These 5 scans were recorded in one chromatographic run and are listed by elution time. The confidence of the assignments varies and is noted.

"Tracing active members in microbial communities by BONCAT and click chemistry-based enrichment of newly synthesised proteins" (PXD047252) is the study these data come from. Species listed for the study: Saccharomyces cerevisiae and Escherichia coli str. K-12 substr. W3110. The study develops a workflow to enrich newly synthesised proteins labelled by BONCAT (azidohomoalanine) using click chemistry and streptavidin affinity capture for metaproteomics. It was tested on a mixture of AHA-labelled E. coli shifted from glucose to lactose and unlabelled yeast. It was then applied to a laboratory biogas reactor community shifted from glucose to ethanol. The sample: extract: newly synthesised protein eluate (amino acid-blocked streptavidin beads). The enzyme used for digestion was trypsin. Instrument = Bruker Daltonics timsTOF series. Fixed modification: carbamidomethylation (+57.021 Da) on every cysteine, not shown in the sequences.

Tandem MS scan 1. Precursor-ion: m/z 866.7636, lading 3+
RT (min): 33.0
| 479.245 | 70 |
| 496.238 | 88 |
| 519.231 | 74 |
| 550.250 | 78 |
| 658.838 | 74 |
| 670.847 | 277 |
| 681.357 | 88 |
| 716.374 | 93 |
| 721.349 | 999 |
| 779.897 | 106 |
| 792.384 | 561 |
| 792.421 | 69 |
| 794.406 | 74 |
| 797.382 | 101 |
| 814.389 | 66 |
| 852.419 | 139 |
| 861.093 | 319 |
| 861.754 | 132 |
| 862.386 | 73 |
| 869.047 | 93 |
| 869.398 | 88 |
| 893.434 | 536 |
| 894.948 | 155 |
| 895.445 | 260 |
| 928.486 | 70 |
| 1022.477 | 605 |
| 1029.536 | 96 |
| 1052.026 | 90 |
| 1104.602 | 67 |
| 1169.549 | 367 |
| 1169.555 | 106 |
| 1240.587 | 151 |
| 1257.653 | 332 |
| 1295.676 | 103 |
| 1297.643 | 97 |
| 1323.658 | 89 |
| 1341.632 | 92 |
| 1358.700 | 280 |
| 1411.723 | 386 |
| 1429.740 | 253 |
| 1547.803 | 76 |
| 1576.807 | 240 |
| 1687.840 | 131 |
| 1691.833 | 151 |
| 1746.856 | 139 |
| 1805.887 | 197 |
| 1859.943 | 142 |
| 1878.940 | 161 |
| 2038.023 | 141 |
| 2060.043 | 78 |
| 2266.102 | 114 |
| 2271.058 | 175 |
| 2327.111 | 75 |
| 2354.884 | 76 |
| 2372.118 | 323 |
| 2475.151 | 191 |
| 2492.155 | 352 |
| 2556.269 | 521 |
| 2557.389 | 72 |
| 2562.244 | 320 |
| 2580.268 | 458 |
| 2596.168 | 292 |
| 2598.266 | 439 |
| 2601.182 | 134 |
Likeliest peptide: LLTWREETGK[Carbamyl]TAFETAPQYEGK
Conf.: good
Could also be: none
Molecular formula: C116H176N30O38
Residues whose order the peaks leave open: W4-E7, G9-K10, P17-Q18, E20-K22
Marked peaks:
| 479.245 | 70 | ?
| 496.238 | 88 | y4
| 519.231 | 74 | ?
| 550.250 | 78 | ?
| 658.838 | 74 | ?
| 670.847 | 277 | b11-H2O 2+
| 681.357 | 88 | ?
| 716.374 | 93 | ?
| 721.349 | 999 | y6
| 779.897 | 106 | b13-H2O 2+
| 792.384 | 561 | y7
| 792.421 | 69 | ?
| 794.406 | 74 | ?
| 797.382 | 101 | ?
| 814.389 | 66 | ?
| 852.419 | 139 | ?
| 861.093 | 319 | p-NH3 3+
| 861.754 | 132 | ?
| 862.386 | 73 | ?
| 869.047 | 93 | ?
| 869.398 | 88 | ?
| 893.434 | 536 | y8
| 894.948 | 155 | b15-H2O 2+
| 895.445 | 260 | b15-NH3 2+
| 928.486 | 70 | b7
| 1022.477 | 605 | y9
| 1029.536 | 96 | b8
| 1052.026 | 90 | b18 2+
| 1104.602 | 67 | ?
| 1169.549 | 367 | y10
| 1169.555 | 106 | ?
| 1240.587 | 151 | y11
| 1257.653 | 332 | b10
| 1295.676 | 103 | ?
| 1297.643 | 97 | ?
| 1323.658 | 89 | ?
| 1341.632 | 92 | y12
| 1358.700 | 280 | b11
| 1411.723 | 386 | b12-H2O
| 1429.740 | 253 | b12
| 1547.803 | 76 | ?
| 1576.807 | 240 | b13
| 1687.840 | 131 | b14-H2O
| 1691.833 | 151 | ?
| 1746.856 | 139 | ?
| 1805.887 | 197 | ?
| 1859.943 | 142 | ?
| 1878.940 | 161 | ?
| 2038.023 | 141 | ?
| 2060.043 | 78 | ?
| 2266.102 | 114 | b19
| 2271.058 | 175 | y19
| 2327.111 | 75 | ?
| 2354.884 | 76 | ?
| 2372.118 | 323 | y20
| 2475.151 | 191 | ?
| 2492.155 | 352 | ?
| 2556.269 | 521 | ?
| 2557.389 | 72 | ?
| 2562.244 | 320 | ?
| 2580.268 | 458 | ?
| 2596.168 | 292 | ?
| 2598.266 | 439 | p
| 2601.182 | 134 | ?

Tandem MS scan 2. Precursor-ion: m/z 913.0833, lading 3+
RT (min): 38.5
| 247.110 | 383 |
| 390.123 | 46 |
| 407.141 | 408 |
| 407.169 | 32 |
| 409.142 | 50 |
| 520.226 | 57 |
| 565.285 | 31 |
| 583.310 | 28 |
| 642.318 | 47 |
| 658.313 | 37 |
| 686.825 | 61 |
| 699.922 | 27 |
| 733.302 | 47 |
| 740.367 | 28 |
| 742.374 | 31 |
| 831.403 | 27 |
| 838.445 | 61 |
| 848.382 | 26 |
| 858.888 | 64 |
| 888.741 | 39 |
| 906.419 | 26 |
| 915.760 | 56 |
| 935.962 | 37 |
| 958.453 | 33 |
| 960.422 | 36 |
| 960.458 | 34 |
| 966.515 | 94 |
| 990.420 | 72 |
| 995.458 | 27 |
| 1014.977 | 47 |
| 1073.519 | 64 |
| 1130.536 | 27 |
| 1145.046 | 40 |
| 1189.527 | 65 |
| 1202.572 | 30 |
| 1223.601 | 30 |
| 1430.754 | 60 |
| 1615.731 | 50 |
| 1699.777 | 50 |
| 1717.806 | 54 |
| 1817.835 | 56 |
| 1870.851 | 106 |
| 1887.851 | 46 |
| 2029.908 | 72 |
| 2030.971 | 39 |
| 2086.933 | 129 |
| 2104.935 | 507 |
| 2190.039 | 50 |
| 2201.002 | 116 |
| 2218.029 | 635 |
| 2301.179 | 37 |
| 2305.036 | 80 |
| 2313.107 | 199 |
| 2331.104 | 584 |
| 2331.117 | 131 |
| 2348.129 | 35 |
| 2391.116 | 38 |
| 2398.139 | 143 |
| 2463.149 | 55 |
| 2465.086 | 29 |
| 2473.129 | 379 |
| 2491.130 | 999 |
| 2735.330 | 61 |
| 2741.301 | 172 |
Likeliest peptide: SVDPSRPVQYEGGGADTTATDIICPM
Conf.: firm
Could also be: none
Molecular formula: C114H181N31O43S2
Residues whose order the peaks leave open: S1-R6, P7-V8, Q9-Y10, E11-G12, G14-D16, A19-T20, P25-M26
Marked peaks:
| 247.110 | 383 | y2
| 390.123 | 46 | ?
| 407.141 | 408 | y3
| 407.169 | 32 | ?
| 409.142 | 50 | ?
| 520.226 | 57 | y4
| 565.285 | 31 | b10 2+
| 583.310 | 28 | ?
| 642.318 | 47 | b6
| 658.313 | 37 | b12 2+
| 686.825 | 61 | b13 2+
| 699.922 | 27 | ?
| 733.302 | 47 | ?
| 740.367 | 28 | ?
| 742.374 | 31 | ?
| 831.403 | 27 | ?
| 838.445 | 61 | b8
| 848.382 | 26 | ?
| 858.888 | 64 | b17 2+
| 888.741 | 39 | ?
| 906.419 | 26 | ?
| 915.760 | 56 | ?
| 935.962 | 37 | ?
| 958.453 | 33 | ?
| 960.422 | 36 | ?
| 960.458 | 34 | ?
| 966.515 | 94 | ?
| 990.420 | 72 | ?
| 995.458 | 27 | b20 2+
| 1014.977 | 47 | ?
| 1073.519 | 64 | ?
| 1130.536 | 27 | ?
| 1145.046 | 40 | ?
| 1189.527 | 65 | ?
| 1202.572 | 30 | ?
| 1223.601 | 30 | ?
| 1430.754 | 60 | ?
| 1615.731 | 50 | b16
| 1699.777 | 50 | ?
| 1717.806 | 54 | ?
| 1817.835 | 56 | b18
| 1870.851 | 106 | b19-H2O
| 1887.851 | 46 | ?
| 2029.908 | 72 | ?
| 2030.971 | 39 | ?
| 2086.933 | 129 | b21-H2O
| 2104.935 | 507 | b21
| 2190.039 | 50 | a22
| 2201.002 | 116 | b22-NH3
| 2218.029 | 635 | b22
| 2301.179 | 37 | ?
| 2305.036 | 80 | ?
| 2313.107 | 199 | b23-H2O
| 2331.104 | 584 | b23
| 2331.117 | 131 | ?
| 2348.129 | 35 | ?
| 2391.116 | 38 | ?
| 2398.139 | 143 | ?
| 2463.149 | 55 | a24
| 2465.086 | 29 | ?
| 2473.129 | 379 | b24-H2O
| 2491.130 | 999 | b24
| 2735.330 | 61 | ?
| 2741.301 | 172 | ?

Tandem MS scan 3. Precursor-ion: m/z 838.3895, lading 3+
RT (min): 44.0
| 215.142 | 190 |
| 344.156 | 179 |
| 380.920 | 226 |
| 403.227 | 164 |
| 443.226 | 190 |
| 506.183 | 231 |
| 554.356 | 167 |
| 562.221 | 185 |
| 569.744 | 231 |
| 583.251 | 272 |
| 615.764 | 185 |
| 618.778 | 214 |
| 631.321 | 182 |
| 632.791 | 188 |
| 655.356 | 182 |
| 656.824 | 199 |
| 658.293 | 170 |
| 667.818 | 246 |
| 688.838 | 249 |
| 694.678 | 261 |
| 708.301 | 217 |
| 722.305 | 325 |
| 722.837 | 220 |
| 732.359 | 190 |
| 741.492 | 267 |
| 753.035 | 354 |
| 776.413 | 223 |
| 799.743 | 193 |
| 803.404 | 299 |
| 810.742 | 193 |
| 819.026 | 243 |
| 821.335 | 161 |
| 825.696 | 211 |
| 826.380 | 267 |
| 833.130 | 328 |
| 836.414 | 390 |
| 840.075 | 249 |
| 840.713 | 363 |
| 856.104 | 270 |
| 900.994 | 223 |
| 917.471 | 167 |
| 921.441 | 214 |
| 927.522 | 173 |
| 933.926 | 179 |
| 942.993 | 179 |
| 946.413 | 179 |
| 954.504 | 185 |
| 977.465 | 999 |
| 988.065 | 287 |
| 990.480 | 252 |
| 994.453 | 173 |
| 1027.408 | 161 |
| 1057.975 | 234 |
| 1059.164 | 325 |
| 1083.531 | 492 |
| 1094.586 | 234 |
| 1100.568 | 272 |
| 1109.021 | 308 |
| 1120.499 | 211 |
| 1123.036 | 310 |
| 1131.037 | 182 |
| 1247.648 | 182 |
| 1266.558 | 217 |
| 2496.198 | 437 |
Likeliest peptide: IPLLQN[Deamidated]GTFDFECGSTTNNVER
Conf.: fair
Could also be: none
Marked peaks:
| 215.142 | 190 | ?
| 344.156 | 179 | ?
| 380.920 | 226 | ?
| 403.227 | 164 | y3
| 443.226 | 190 | ?
| 506.183 | 231 | ?
| 554.356 | 167 | ?
| 562.221 | 185 | ?
| 569.744 | 231 | ?
| 583.251 | 272 | ?
| 615.764 | 185 | ?
| 618.778 | 214 | ?
| 631.321 | 182 | y5
| 632.791 | 188 | ?
| 655.356 | 182 | ?
| 656.824 | 199 | ?
| 658.293 | 170 | ?
| 667.818 | 246 | ?
| 688.838 | 249 | ?
| 694.678 | 261 | ?
| 708.301 | 217 | ?
| 722.305 | 325 | ?
| 722.837 | 220 | ?
| 732.359 | 190 | y6
| 741.492 | 267 | ?
| 753.035 | 354 | ?
| 776.413 | 223 | ?
| 799.743 | 193 | ?
| 803.404 | 299 | ?
| 810.742 | 193 | ?
| 819.026 | 243 | ?
| 821.335 | 161 | ?
| 825.696 | 211 | ?
| 826.380 | 267 | ?
| 833.130 | 328 | ?
| 836.414 | 390 | ?
| 840.075 | 249 | ?
| 840.713 | 363 | ?
| 856.104 | 270 | ?
| 900.994 | 223 | ?
| 917.471 | 167 | ?
| 921.441 | 214 | ?
| 927.522 | 173 | ?
| 933.926 | 179 | ?
| 942.993 | 179 | ?
| 946.413 | 179 | ?
| 954.504 | 185 | ?
| 977.465 | 999 | y9
| 988.065 | 287 | ?
| 990.480 | 252 | ?
| 994.453 | 173 | ?
| 1027.408 | 161 | ?
| 1057.975 | 234 | ?
| 1059.164 | 325 | ?
| 1083.531 | 492 | b10-NH3
| 1094.586 | 234 | ?
| 1100.568 | 272 | b10
| 1109.021 | 308 | ?
| 1120.499 | 211 | ?
| 1123.036 | 310 | ?
| 1131.037 | 182 | ?
| 1247.648 | 182 | b11
| 1266.558 | 217 | y11
| 2496.198 | 437 | ?

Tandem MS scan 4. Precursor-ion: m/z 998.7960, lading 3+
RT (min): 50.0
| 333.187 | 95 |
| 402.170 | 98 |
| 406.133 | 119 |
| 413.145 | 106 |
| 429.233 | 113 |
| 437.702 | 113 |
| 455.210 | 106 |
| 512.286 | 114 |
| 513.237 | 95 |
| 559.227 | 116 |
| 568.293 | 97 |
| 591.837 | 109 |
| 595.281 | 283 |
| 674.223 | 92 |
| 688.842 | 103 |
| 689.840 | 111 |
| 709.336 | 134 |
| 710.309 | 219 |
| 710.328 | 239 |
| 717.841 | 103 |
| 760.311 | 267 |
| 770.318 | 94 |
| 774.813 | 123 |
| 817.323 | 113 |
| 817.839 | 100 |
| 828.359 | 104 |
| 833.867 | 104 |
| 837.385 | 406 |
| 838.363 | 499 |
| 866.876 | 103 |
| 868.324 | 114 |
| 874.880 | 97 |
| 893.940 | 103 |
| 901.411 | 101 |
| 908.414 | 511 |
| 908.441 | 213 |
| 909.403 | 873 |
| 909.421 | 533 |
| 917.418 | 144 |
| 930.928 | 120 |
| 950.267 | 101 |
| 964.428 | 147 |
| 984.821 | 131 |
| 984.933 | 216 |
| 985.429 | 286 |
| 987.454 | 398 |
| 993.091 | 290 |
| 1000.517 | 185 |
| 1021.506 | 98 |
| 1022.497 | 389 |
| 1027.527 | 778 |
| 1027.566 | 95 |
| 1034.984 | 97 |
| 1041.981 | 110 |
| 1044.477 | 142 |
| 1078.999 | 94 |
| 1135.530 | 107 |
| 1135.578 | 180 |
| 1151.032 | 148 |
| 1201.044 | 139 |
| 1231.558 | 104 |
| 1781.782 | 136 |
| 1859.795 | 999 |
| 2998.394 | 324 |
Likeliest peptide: LLSPSTADEIWNECNELLAQDN[Deamidated]FSAR
Conf.: good
Could also be: none
Molecular formula: C128H196N34O47S
Residues whose order the peaks leave open: L1-I10, N12-C14, N15-E16, N22-F23, S24-R26
Marked peaks:
| 333.187 | 95 | y3
| 402.170 | 98 | ?
| 406.133 | 119 | ?
| 413.145 | 106 | ?
| 429.233 | 113 | ?
| 437.702 | 113 | ?
| 455.210 | 106 | y8 2+
| 512.286 | 114 | ?
| 513.237 | 95 | ?
| 559.227 | 116 | ?
| 568.293 | 97 | y10 2+
| 591.837 | 109 | ?
| 595.281 | 283 | y5
| 674.223 | 92 | ?
| 688.842 | 103 | ?
| 689.840 | 111 | y12 2+
| 709.336 | 134 | ?
| 710.309 | 219 | y6
| 710.328 | 239 | ?
| 717.841 | 103 | ?
| 760.311 | 267 | ?
| 770.318 | 94 | ?
| 774.813 | 123 | ?
| 817.323 | 113 | ?
| 817.839 | 100 | ?
| 828.359 | 104 | ?
| 833.867 | 104 | ?
| 837.385 | 406 | ?
| 838.363 | 499 | y7
| 866.876 | 103 | ?
| 868.324 | 114 | ?
| 874.880 | 97 | ?
| 893.940 | 103 | ?
| 901.411 | 101 | ?
| 908.414 | 511 | ?
| 908.441 | 213 | ?
| 909.403 | 873 | y8
| 909.421 | 533 | ?
| 917.418 | 144 | ?
| 930.928 | 120 | ?
| 950.267 | 101 | ?
| 964.428 | 147 | ?
| 984.821 | 131 | ?
| 984.933 | 216 | ?
| 985.429 | 286 | ?
| 987.454 | 398 | ?
| 993.091 | 290 | ?
| 1000.517 | 185 | ?
| 1021.506 | 98 | ?
| 1022.497 | 389 | y9
| 1027.527 | 778 | b10
| 1027.566 | 95 | ?
| 1034.984 | 97 | ?
| 1041.981 | 110 | ?
| 1044.477 | 142 | ?
| 1078.999 | 94 | ?
| 1135.530 | 107 | ?
| 1135.578 | 180 | y10
| 1151.032 | 148 | ?
| 1201.044 | 139 | ?
| 1231.558 | 104 | ?
| 1781.782 | 136 | y15
| 1859.795 | 999 | b16
| 2998.394 | 324 | ?

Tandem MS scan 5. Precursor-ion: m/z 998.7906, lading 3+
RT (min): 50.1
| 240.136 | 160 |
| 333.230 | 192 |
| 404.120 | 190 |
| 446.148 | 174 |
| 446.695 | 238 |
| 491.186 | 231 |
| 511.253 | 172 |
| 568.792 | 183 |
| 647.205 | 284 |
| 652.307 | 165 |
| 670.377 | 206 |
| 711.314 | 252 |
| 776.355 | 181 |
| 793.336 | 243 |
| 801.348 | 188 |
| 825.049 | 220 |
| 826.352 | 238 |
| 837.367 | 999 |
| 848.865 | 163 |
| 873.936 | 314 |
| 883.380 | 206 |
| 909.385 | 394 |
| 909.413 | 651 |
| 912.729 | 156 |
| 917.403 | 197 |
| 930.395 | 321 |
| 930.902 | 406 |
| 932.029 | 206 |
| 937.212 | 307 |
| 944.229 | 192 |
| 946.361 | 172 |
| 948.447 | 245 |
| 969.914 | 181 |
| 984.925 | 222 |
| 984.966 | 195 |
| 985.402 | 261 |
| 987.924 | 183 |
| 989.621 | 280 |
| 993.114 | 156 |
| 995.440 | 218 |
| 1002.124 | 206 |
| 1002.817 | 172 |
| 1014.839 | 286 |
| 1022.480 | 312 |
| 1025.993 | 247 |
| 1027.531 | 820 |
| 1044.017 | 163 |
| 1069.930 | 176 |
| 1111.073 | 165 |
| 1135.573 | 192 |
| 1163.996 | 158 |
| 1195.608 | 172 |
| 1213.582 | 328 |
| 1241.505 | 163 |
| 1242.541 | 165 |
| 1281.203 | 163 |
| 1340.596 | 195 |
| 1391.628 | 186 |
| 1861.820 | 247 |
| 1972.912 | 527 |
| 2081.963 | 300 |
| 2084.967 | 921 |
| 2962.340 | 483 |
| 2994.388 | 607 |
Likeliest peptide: LLSPSTADEIWNECNELLAQDN[Deamidated]FSAR
Conf.: tentative
Could also be: LLSPSTADEIWNECNELLAQ[Deamidated]DNFSAR, speculative
Marked peaks, assuming the first:
| 240.136 | 160 | ?
| 333.230 | 192 | ?
| 404.120 | 190 | ?
| 446.148 | 174 | ?
| 446.695 | 238 | y8-NH3 2+
| 491.186 | 231 | ?
| 511.253 | 172 | ?
| 568.792 | 183 | ?
| 647.205 | 284 | ?
| 652.307 | 165 | ?
| 670.377 | 206 | b7
| 711.314 | 252 | ?
| 776.355 | 181 | ?
| 793.336 | 243 | ?
| 801.348 | 188 | ?
| 825.049 | 220 | ?
| 826.352 | 238 | ?
| 837.367 | 999 | ?
| 848.865 | 163 | ?
| 873.936 | 314 | ?
| 883.380 | 206 | ?
| 909.385 | 394 | ?
| 909.413 | 651 | y8
| 912.729 | 156 | ?
| 917.403 | 197 | ?
| 930.395 | 321 | ?
| 930.902 | 406 | ?
| 932.029 | 206 | ?
| 937.212 | 307 | ?
| 944.229 | 192 | ?
| 946.361 | 172 | ?
| 948.447 | 245 | ?
| 969.914 | 181 | ?
| 984.925 | 222 | ?
| 984.966 | 195 | ?
| 985.402 | 261 | ?
| 987.924 | 183 | ?
| 989.621 | 280 | ?
| 993.114 | 156 | p-NH3 3+
| 995.440 | 218 | ?
| 1002.124 | 206 | ?
| 1002.817 | 172 | ?
| 1014.839 | 286 | ?
| 1022.480 | 312 | y9
| 1025.993 | 247 | ?
| 1027.531 | 820 | b10
| 1044.017 | 163 | ?
| 1069.930 | 176 | ?
| 1111.073 | 165 | ?
| 1135.573 | 192 | y10
| 1163.996 | 158 | ?
| 1195.608 | 172 | b11-H2O
| 1213.582 | 328 | ?
| 1241.505 | 163 | ?
| 1242.541 | 165 | ?
| 1281.203 | 163 | ?
| 1340.596 | 195 | ?
| 1391.628 | 186 | ?
| 1861.820 | 247 | ?
| 1972.912 | 527 | b17
| 2081.963 | 300 | ?
| 2084.967 | 921 | ?
| 2962.340 | 483 | ?
| 2994.388 | 607 | p